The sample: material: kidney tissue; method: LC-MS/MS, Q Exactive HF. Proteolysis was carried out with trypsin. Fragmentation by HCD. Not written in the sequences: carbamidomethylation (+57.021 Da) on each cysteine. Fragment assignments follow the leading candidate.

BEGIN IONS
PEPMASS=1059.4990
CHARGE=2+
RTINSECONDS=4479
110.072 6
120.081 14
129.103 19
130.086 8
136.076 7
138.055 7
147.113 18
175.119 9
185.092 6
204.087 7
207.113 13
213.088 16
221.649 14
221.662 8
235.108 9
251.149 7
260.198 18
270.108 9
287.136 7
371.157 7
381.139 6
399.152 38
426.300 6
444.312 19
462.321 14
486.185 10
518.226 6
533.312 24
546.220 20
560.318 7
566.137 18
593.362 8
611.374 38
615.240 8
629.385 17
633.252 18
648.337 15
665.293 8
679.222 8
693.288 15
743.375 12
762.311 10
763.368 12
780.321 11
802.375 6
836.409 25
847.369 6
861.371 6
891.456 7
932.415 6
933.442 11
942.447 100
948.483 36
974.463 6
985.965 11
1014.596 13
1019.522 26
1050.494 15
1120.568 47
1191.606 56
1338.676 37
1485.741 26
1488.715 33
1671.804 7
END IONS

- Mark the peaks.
  F immonium at 120.081, y1-H2O at 129.103, y1-NH3 at 130.086, y1 at 147.113, int SP at 185.092, a2 at 207.113, int PD at 213.088, b2 at 235.108, y2 at 260.198, int PDG at 270.108, int PDGE at 399.152, y4 at 533.312, int PDGEF at 546.220, b6-H2O at 615.240, b6 at 633.252, y5 at 648.337, int PDGEFF at 693.288, y13++ at 743.375, b7-H2O at 762.311, y6 at 763.368, b7 at 780.321, y15++ at 836.409, y7 at 891.456, y17-H2O++ at 933.442, y17++ at 942.447, y8 at 948.483, y18++ at 985.965, y9 at 1019.522, precursor-H2O++ at 1050.494, y10 at 1120.568, y11 at 1191.606, y12 at 1338.676, y13 at 1485.741, y15 at 1671.804

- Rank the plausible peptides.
  FSPDGEFFATAGKDDCLLK (99%)

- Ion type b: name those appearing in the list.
  b2, b6 and b7.

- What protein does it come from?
  DmX-like protein 1 (DMXL1, Q9Y485), residues 176 to 194.

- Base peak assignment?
  The annotation at m/z 942.447 is y17++, which stands for the last 17 residues (PDGEFFATAGKDDCLLK), charge 2+.

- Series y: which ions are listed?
  y1, y2, y4, y5, y6, y7, y8, y9, y10, y11, y12, y13, y15, y17 and y18.